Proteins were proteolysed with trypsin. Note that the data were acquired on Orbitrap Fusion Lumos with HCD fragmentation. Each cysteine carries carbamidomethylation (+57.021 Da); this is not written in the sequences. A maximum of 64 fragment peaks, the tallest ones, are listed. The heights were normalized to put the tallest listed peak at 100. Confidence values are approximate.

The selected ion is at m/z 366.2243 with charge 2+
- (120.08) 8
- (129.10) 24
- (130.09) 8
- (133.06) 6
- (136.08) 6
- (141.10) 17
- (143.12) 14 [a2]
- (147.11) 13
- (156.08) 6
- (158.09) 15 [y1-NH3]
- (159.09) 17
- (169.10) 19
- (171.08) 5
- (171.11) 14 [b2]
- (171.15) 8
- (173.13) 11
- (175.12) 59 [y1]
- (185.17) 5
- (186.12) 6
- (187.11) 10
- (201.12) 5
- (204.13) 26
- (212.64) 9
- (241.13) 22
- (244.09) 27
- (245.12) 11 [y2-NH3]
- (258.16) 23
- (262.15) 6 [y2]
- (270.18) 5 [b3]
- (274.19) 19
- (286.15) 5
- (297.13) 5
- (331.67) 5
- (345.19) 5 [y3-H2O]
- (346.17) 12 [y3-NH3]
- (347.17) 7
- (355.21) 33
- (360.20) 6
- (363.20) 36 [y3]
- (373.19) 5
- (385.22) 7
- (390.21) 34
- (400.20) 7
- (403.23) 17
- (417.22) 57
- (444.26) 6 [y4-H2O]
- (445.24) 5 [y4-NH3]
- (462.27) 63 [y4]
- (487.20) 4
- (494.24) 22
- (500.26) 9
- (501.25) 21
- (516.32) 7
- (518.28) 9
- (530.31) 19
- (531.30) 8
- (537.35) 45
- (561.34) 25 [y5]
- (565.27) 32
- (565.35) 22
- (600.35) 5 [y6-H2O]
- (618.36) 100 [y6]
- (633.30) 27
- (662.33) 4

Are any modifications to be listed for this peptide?
No, none.

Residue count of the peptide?
Number of residues: 7.

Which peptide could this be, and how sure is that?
{"LGVVTSR": 0.99}
Further peaks fit a co-eluting peptide: APAFGDR, charge 2, m/z 367.19; its peaks: b2 = 169.10, y3 = 347.17, y4 = 494.24, y5 = 565.27, y6 = 662.33